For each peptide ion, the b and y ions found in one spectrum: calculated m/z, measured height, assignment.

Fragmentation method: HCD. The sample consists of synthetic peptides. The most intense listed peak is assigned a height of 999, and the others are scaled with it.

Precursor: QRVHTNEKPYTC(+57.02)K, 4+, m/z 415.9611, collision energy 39
147.113 290 y1
261.151 422 b4++
285.167 456 b2
307.143 999 y2
311.675 183 b5++
334.657 316 y5++
368.696 302 b6++
384.235 312 b3
408.191 948 y3
433.217 215 b7++
521.294 468 b4
571.254 547 y4
668.307 770 y5
736.385 262 b6
865.427 175 b7

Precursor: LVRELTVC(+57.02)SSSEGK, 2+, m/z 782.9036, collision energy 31
147.113 468 y1
204.134 999 y2
333.177 315 y3
420.209 321 y4
486.271 86 b8++
507.241 161 y5
573.303 586 b10++
594.273 158 y6
611.388 126 b5
676.827 104 y12++
712.435 113 b6
754.304 384 y7
811.504 472 b7
853.372 141 y8
971.534 172 b8
1058.566 127 b9
1145.598 154 b10
1232.630 123 b11
1361.673 655 b12
1418.694 165 b13

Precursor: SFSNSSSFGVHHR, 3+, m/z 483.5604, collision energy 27
175.119 54 y1
225.122 15 y3++
235.108 190 b2
303.167 12 y5++
312.178 74 y2
322.140 26 b3
376.701 23 y6++
420.217 37 y7++
436.183 4 b4
449.237 103 y3
463.733 78 y8++
507.249 175 y9++
523.215 5 b5
548.305 15 y4
564.271 154 y10++
569.252 5 b11++
605.327 91 y5
607.787 999 y11++
681.321 25 y12++
752.395 47 y6
839.427 47 y7
926.459 35 y8
1013.491 33 y9

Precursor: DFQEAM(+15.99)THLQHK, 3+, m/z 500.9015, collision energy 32
147.113 999 y1
263.103 385 b2
284.172 301 y2
382.214 100 y6++
391.161 174 b3
412.230 183 y3
455.732 170 y7++
491.250 731 y8++
525.314 225 y4
555.772 729 y9++
619.801 443 y10++
763.421 174 y6

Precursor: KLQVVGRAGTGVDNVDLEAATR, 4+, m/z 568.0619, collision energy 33
175.119 319 y1
242.186 159 b2
276.167 169 y2
330.687 38 y6++
347.204 212 y3
370.245 53 b3
418.241 733 y4
469.313 69 b4
498.951 146 b15+++
505.809 34 b10++
534.320 237 b11++
547.283 686 y5
583.854 293 b12++
641.367 586 b13++
660.367 394 y6
665.360 20 b20+++
698.389 999 b14++
747.923 234 b15++
775.394 552 y7
805.436 401 b16++
861.979 27 b17++
950.498 30 y19++

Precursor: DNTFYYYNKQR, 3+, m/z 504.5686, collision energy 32
175.119 256 y1
216.140 49 y3++
230.077 340 b2
273.161 57 y4++
303.178 207 y2
331.125 62 b3
354.693 210 y5++
431.272 227 y3
436.225 621 y6++
517.756 999 y7++
545.315 520 y4
591.291 366 y8++
641.814 148 y9++
698.836 18 y10++
708.379 830 y5
871.442 551 y6
1034.505 302 y7
1181.574 20 y8

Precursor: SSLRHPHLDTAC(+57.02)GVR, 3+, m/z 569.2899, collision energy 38
175.071 146 b2
175.119 975 y1
246.123 105 y4++
331.209 79 y3
408.217 244 b7++
444.257 817 b4
491.239 187 y4
514.751 221 y9++
522.273 211 b9++
562.277 260 y5
563.277 145 y10++
581.315 999 b5
608.315 147 b11++
631.807 101 y11++
663.324 760 y6
709.857 80 y12++
766.399 80 y13++
778.351 745 y7
815.427 241 b7
891.435 902 y8
1028.494 158 y9

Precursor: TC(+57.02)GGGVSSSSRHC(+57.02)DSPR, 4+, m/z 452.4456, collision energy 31
175.119 73 y1
262.086 82 b2
359.204 220 y3
367.833 27 y9+++
396.844 48 y10+++
425.855 111 y11+++
433.150 74 b5
458.877 34 y12+++
474.231 30 y4
507.730 147 y8++
515.899 41 y15+++
551.246 377 y9++
594.762 497 y10++
638.278 999 y11++
716.323 79 y13++
744.834 57 y14++
771.320 37 y6
773.345 80 y15++

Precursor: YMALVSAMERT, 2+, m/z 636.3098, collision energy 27
120.066 80 y1
276.167 24 y2
295.111 389 b2
366.148 575 b3
397.197 24 y7++
479.232 182 b4
489.258 28 y9++
536.250 89 y4
578.301 70 b5
607.287 171 y5
694.319 999 y6
793.387 851 y7
906.471 405 y8
977.508 970 y9
1108.549 91 y10

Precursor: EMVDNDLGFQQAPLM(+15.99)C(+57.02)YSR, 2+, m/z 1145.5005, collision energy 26
175.119 64 y1
261.090 45 b2
262.151 74 y2
360.159 16 b3
425.214 50 y3
585.245 118 y4
589.229 25 b5
704.256 70 b6
732.280 72 y5
817.340 87 b7
874.361 43 b8
908.411 16 y15++
942.417 999 y7
965.925 24 y16++
1013.454 384 y8
1015.459 25 y17++
1021.430 80 b9
1141.513 195 y9
1149.488 58 b10
1269.571 196 y10
1277.547 85 b11
1348.584 116 b12
1416.640 60 y11
1473.661 222 y12
1586.745 39 y13

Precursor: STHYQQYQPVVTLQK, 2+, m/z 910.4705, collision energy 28
147.113 101 y1
275.171 284 y2
326.146 771 b3
388.255 272 y3
489.209 508 b4
489.303 803 y4
518.728 38 b8++
567.254 102 b9++
588.372 342 y5
616.788 175 b10++
617.268 532 b5
666.323 29 b11++
716.846 120 b12++
745.326 388 b6
773.388 22 b13++
784.493 988 y7
816.431 830 y13++
866.954 26 y14++
908.390 402 b7
912.551 218 y8
1036.448 999 b8
1075.615 460 y9
1203.673 315 y10
1232.569 249 b10
1432.686 58 b12
1494.795 348 y12
1545.770 79 b13